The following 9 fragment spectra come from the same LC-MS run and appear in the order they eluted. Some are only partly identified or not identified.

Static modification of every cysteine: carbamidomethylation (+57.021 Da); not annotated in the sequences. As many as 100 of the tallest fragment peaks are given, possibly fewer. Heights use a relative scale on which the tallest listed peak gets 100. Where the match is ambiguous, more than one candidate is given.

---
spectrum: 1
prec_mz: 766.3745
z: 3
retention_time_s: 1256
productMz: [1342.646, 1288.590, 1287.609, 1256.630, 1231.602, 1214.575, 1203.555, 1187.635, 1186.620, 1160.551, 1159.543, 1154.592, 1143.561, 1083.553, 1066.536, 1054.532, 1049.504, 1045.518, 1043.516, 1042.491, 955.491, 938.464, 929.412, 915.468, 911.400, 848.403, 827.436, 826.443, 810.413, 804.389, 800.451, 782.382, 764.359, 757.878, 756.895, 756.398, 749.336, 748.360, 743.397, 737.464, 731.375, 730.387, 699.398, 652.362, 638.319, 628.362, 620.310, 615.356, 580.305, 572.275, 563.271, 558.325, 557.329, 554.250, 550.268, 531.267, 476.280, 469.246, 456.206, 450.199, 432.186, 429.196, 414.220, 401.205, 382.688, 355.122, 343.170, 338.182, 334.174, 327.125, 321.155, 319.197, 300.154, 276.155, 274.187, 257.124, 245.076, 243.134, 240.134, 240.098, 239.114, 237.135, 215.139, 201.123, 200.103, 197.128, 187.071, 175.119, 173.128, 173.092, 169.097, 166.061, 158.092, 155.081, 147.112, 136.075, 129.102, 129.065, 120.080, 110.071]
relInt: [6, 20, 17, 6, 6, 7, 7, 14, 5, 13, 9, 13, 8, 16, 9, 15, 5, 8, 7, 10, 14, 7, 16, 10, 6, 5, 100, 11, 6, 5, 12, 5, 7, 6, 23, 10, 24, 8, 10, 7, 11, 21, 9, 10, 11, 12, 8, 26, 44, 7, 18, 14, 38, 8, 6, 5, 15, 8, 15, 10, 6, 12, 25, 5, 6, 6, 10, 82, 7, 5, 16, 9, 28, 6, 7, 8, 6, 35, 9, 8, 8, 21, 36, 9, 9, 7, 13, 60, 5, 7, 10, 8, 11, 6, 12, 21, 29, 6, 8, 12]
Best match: VHTQTAGSM(+15.99)LTAQQPN(+0.98)NNIVR
Reliability: strong
Lower-ranked matches: -
Modifications: oxidation on M9 and deamidation on N16
Assignments: y1 (175.119), y2 (274.187), y5 (615.356), y6 (730.387), y7 (827.436), y7 2+ (414.220), y8 (955.491), y9 (1083.553), y10 (1154.592), b2 (237.135), b3 (338.182), b6 (638.319), b8 (782.382), b9 (929.412), b10 (1042.491), b11 2+ (572.275), b12 (1214.575), b13 (1342.646), y1-NH3 (158.092), y7-NH3 (810.413), y8-NH3 (938.464), y9-NH3 (1066.536), b5-NH3 (550.268), b6-H2O (620.310), b8-H2O (764.359), b8-H2O 2+ (382.688), b9-H2O (911.400), b9-H2O 2+ (456.206), b11-H2O 2+ (563.271), internal AG (129.065), internal TA-H2O (155.081), internal TA (173.092), internal LT-H2O (197.128), internal AQ (200.103), internal LT (215.139), internal HT (239.114), internal QQ (257.124), imm. H (110.071)

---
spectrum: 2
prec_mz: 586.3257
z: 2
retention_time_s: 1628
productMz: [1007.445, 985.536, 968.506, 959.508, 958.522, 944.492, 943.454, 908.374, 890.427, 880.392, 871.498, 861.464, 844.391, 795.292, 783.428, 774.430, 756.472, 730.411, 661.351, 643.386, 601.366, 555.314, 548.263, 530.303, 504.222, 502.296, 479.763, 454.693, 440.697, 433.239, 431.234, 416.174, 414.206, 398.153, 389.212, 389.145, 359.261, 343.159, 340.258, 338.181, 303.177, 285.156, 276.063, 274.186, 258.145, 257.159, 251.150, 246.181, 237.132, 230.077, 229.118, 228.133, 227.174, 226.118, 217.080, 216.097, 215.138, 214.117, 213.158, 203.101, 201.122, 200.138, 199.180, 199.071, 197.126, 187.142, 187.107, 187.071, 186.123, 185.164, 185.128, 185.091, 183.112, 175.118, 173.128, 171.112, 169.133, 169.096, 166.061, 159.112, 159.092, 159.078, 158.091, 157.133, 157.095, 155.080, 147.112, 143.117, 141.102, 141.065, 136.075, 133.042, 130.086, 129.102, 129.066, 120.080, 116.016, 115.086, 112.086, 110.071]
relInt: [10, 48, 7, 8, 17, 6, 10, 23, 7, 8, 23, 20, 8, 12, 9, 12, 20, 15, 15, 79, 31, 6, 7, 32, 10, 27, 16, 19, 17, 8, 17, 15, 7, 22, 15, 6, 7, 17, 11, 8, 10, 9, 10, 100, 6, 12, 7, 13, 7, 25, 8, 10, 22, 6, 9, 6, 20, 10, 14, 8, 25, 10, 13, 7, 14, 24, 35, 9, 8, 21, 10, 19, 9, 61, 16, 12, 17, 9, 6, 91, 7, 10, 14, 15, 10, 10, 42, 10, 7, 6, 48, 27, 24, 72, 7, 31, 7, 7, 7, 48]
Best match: SVNDILVQGAR
Reliability: very strong
Lower-ranked matches: -
Modifications: none
Assignments: y1 (175.118), y3 (303.177), y4 (431.234), y5 (530.303), y6 (643.386), y7 (756.472), y8 (871.498), y9 (985.536), b2 (187.107), b4 (416.174), y1-NH3 (158.091), y4-NH3 (414.206), y9-NH3 (968.506), b2-H2O (169.096), a2 (159.112), internal VQG (285.156), internal NDI (343.159), imm. R-NH3 (112.086)

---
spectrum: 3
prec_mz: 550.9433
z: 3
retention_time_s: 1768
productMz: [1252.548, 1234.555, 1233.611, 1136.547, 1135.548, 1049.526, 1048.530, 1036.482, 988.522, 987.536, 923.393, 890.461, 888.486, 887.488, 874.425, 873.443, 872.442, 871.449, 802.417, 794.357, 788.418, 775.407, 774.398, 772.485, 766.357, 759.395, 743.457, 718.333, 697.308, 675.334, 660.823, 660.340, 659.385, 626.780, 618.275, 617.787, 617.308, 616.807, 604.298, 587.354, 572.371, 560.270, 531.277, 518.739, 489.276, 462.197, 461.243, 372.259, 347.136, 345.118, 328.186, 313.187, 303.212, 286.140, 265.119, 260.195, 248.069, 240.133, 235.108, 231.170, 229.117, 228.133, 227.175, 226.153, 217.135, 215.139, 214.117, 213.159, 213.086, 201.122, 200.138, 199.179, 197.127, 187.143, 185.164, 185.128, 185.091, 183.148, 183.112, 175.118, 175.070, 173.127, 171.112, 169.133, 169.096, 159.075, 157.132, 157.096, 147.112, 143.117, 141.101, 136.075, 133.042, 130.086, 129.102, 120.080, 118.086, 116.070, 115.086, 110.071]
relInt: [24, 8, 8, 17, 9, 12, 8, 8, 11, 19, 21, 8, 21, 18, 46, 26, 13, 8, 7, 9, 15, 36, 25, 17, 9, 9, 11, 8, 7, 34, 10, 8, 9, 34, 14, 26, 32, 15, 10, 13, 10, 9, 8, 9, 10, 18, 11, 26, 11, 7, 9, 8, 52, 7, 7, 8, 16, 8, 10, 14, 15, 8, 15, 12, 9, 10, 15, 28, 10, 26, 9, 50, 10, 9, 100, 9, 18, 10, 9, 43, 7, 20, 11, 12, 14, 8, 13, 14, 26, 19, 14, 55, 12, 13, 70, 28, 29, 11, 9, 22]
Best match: YEAHHGVEITDPAIV
Reliability: moderate
Lower-ranked matches: -
Assignments: y1 (118.086), y2 (231.170), b7 (794.357), b8 (923.393), b8 2+ (462.197), b9 (1036.482), b9 2+ (518.739), b11 (1252.548), b11 2+ (626.780), y2-H2O (213.159), b10-H2O 2+ (560.270), b11-H2O (1234.555), b11-H2O 2+ (617.787), a2 (265.119), a7 (766.357), imm. H (110.071), imm. Y (136.075)

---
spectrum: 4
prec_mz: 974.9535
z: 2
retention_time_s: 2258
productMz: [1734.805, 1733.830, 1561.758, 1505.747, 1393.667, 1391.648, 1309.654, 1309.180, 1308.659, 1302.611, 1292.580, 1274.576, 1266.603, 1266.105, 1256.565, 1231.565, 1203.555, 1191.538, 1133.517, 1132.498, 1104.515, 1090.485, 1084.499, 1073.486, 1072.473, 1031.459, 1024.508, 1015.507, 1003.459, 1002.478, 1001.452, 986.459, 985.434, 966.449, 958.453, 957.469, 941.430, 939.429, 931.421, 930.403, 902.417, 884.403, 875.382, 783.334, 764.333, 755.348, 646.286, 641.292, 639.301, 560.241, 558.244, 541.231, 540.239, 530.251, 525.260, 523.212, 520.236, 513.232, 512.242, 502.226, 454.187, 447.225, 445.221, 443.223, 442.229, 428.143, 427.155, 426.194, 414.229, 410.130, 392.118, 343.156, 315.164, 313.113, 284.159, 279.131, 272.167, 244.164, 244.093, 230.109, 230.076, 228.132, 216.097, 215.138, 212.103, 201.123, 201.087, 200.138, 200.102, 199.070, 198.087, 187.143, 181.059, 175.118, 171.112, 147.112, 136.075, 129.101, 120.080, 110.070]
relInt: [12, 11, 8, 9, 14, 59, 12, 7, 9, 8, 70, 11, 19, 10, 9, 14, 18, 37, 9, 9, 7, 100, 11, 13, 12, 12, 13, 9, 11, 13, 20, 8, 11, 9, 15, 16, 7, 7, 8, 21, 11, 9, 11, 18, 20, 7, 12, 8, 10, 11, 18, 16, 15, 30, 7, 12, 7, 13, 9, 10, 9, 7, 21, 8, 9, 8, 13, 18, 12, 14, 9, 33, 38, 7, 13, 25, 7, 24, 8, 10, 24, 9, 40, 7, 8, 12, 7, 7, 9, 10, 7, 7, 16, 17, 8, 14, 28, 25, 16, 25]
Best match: SQN(+0.98)GGIVTTPTQGFDHFAA
Reliability: strong
Lower-ranked matches: -
Modifications: deamidation on N3
Assignments: y4 (445.221), y5 (560.241), y7 (764.333), y10 (1090.485), y11 (1191.538), y12 (1292.580), y13 (1391.648), y15 (1561.758), y18 2+ (931.421), b2 (216.097), b6 (558.244), y10-H2O (1072.473), y12-H2O (1274.576), b2-H2O (198.087), b2-NH3 (199.070), b3-H2O (313.113), b5-H2O (427.155), b5-NH3 (428.143), b6-H2O (540.239), b6-NH3 (541.231), b7-H2O (639.301), b10-NH3 (939.429), a6 (530.251), precursor-NH3 2+ (966.449), internal GGI (228.132), internal N(+0.98)GG (230.076), internal N(+0.98)GGI (343.156), imm. H (110.070), imm. F (120.080), y10-H2O 13C (1073.486)

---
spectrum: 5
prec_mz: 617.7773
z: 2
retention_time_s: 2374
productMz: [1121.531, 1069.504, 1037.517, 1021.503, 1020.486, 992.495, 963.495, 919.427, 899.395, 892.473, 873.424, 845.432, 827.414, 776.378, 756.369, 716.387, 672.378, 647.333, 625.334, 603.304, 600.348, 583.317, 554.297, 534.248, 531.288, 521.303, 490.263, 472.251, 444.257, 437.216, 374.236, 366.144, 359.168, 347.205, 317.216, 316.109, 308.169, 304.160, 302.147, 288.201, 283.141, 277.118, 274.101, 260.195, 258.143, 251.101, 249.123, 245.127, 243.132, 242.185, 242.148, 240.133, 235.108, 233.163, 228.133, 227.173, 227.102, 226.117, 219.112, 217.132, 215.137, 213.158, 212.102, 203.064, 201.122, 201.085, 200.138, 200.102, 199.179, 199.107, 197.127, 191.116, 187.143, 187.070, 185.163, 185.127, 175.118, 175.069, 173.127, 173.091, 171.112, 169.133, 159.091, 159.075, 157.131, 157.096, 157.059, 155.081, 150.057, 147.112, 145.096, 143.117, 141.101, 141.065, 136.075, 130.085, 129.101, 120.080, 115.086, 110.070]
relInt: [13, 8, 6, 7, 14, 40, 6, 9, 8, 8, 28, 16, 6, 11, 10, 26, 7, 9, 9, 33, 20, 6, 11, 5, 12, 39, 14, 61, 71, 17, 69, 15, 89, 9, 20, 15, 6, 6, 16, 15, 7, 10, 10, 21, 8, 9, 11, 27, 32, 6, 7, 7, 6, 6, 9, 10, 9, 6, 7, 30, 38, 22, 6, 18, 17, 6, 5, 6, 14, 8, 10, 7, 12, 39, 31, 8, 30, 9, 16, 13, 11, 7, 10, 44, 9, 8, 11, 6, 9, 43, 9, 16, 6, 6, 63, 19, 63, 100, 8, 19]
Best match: DAEYMAYMLK
Reliability: strong
Lower-ranked matches: -
Modifications: none
Assignments: y1 (147.112), y2 (260.195), y4 (554.297), y5 (625.334), y6 (756.369), y7 (919.427), b2 (187.070), b3 (316.109), y1-H2O (129.101), y1-NH3 (130.085), y2-H2O (242.185), a2 (159.075), imm. Y (136.075)

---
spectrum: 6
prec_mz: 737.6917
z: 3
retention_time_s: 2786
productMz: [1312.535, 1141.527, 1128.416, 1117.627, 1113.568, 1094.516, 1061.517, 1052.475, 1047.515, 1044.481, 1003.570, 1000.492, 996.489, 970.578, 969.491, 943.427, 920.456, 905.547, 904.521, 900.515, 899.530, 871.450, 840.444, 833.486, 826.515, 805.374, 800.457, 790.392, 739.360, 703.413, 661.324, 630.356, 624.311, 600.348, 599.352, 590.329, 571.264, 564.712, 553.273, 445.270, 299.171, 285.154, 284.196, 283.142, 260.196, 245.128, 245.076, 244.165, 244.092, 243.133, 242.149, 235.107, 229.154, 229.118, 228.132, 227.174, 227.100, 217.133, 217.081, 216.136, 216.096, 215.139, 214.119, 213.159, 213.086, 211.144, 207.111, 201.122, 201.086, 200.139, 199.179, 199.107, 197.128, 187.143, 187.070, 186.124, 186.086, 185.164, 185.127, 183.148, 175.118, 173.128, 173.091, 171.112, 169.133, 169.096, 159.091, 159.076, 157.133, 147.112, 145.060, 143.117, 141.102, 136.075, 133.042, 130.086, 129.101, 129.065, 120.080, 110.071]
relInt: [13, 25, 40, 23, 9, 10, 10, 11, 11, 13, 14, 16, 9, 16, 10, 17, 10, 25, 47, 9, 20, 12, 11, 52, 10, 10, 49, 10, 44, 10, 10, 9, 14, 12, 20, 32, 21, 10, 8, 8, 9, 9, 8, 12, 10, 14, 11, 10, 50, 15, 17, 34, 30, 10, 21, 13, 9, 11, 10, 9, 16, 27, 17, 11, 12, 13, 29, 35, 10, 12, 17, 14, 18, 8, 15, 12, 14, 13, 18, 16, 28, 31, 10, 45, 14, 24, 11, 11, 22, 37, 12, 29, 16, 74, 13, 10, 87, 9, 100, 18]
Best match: SGETEDSTIADIAVGLNAGQIK, carrying a sodium ion in place of a proton (+21.982 Da) at an undetermined site
Reliability: weak
Lower-ranked matches: -
Assignments: y1 (147.112), y2 (260.196), y4 (445.270), y6 (630.356), y8 (800.457), y9 (899.530), y10 (970.578), y19 2+ (969.491), b2 (145.060), b11 (1128.416), b13 (1312.535), y1-H2O (129.101), y1-NH3 (130.086)

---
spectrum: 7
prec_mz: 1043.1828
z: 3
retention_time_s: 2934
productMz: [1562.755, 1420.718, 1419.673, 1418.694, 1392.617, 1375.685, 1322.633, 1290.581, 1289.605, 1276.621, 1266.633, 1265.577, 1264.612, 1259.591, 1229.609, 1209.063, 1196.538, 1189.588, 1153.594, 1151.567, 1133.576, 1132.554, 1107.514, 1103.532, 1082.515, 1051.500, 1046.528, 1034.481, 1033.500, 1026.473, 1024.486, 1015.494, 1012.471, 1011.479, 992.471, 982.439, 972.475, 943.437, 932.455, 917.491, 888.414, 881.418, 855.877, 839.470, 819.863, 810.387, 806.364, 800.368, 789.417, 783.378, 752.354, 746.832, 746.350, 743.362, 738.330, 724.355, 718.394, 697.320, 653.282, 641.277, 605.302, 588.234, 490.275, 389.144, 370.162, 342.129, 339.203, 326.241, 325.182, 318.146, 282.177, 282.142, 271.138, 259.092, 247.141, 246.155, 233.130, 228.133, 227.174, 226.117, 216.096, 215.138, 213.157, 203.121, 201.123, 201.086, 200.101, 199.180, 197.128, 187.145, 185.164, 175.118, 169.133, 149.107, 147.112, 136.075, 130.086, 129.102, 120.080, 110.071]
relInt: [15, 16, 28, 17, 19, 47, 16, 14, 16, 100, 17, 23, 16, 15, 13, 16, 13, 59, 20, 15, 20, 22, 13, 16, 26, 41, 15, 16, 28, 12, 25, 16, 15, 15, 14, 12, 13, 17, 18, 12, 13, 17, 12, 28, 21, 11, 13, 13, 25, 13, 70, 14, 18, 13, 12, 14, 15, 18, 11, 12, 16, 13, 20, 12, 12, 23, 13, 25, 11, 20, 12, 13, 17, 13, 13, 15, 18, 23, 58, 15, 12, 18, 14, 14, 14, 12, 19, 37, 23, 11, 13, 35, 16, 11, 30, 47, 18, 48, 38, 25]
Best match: IETDHGVPTTPDEVM(+15.99)IVSGSQQALDMIAR as its M+1 isotope
Reliability: very strong
Lower-ranked matches: -
Modifications: oxidation on M15
Assignments: y1 (175.118), y2 (246.155), y4 (490.275), y5 (605.302), y6 (718.394), y7 (789.417), y8 (917.491), y10 (1132.554), y11 (1189.588), y12 (1276.621), y13 (1375.685), y17 2+ (932.455), b6 (653.282), b7 (752.354), b10 (1051.500), b13 (1392.617), b14 2+ (746.350), b15 2+ (819.863), y12-NH3 (1259.591), b6-H2O 2+ (318.146), b10-H2O (1033.500), b23-NH3 2+ (1196.538), a2 (215.138), a7 (724.355), internal PDE (342.129), internal PTTPDE (641.277), imm. H (110.071)

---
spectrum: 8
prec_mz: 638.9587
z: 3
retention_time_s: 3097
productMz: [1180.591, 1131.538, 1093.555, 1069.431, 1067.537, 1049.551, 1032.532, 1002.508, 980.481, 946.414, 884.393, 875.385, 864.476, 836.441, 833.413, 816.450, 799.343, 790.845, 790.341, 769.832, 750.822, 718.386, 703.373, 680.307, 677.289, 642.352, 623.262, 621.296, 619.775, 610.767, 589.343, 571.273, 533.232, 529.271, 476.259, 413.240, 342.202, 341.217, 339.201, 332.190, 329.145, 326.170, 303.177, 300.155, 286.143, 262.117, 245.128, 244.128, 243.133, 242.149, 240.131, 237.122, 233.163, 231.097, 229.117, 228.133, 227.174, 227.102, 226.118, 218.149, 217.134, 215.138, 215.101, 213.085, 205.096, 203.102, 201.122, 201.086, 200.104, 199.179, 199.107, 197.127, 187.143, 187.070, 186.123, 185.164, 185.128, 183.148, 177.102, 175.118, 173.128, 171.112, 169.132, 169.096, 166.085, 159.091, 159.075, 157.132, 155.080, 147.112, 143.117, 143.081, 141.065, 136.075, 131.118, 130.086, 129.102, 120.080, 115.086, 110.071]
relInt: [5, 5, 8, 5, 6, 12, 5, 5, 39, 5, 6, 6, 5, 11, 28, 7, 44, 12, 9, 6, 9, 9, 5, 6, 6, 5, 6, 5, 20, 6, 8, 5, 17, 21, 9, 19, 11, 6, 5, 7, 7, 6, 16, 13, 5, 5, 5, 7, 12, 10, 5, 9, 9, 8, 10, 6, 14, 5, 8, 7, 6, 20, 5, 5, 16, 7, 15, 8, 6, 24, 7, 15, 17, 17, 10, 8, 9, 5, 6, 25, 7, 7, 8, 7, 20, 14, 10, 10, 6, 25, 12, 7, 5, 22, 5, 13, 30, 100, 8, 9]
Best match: FGIPFDFGPQEIPEQR with a calcium ion in place of two protons (+37.947 Da) (unlocalised)
Reliability: strong
Lower-ranked matches: -
Assignments: y1 (175.118), y2 (303.177), y4 (529.271), y5 (642.352), y10 2+ (619.775), y11 2+ (677.289), y12 2+ (750.822), y13 2+ (799.343), y13 3+ (533.232), y15 2+ (884.393), b2 (205.096), y10-H2O 2+ (610.767), y13-H2O 2+ (790.341), a2 (177.102), imm. F (120.080), y13-H2O 2+ 13C (790.845)

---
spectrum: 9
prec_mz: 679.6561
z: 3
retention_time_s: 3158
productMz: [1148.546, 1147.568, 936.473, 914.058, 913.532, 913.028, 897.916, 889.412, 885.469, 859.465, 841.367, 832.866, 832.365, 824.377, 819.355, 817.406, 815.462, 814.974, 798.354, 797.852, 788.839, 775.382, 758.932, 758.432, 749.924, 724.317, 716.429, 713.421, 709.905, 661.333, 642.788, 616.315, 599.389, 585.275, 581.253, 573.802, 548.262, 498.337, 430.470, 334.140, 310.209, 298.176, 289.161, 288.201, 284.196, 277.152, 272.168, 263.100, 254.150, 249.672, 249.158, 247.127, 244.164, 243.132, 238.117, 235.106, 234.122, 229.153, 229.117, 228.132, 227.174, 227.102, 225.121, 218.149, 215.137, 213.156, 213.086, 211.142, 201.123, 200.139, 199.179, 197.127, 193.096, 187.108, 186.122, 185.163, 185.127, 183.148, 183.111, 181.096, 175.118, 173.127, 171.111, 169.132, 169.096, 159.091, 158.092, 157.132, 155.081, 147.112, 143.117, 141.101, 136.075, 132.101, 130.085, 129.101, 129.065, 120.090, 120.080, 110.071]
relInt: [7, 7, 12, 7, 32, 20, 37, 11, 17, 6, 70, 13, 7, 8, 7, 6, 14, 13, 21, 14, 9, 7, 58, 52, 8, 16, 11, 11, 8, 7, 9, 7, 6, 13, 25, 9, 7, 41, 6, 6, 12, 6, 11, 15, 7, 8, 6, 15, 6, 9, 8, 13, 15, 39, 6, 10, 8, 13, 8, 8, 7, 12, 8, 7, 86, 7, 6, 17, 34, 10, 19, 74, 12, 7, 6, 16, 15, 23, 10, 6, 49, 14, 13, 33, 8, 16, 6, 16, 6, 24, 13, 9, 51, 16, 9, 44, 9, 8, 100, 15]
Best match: ELLSFYDFDGDNTPIIR, carrying a sodium ion in place of a proton (+21.982 Da) at an undetermined site
Reliability: strong
Lower-ranked matches: -
Assignments: y1 (175.118), y2 (288.201), y4 (498.337), y4 2+ (249.672), y5 (599.389), y6 (713.421), y8 (885.469), y10 2+ (585.275), y11 2+ (642.788), y12 2+ (724.317), y13 2+ (797.852), y14 2+ (841.367), y15 2+ (897.916), b2 (243.132), y1-NH3 (158.092), y13-H2O 2+ (788.839), y14-H2O 2+ (832.365), y14-NH3 2+ (832.866), y15-NH3 2+ (889.412), b2-H2O (225.121), a2 (215.137), imm. F (120.080), imm. Y (136.075), y13 2+ 13C (798.354)

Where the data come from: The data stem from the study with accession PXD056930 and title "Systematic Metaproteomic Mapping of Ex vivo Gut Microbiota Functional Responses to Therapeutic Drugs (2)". Experimental condition: organism: human gut metagenome; material: feces (ex vivo cultured gut microbiota). Protein digestion was performed with trypsin. Fragment spectra were generated by HCD and measured on Orbitrap Exploris 480.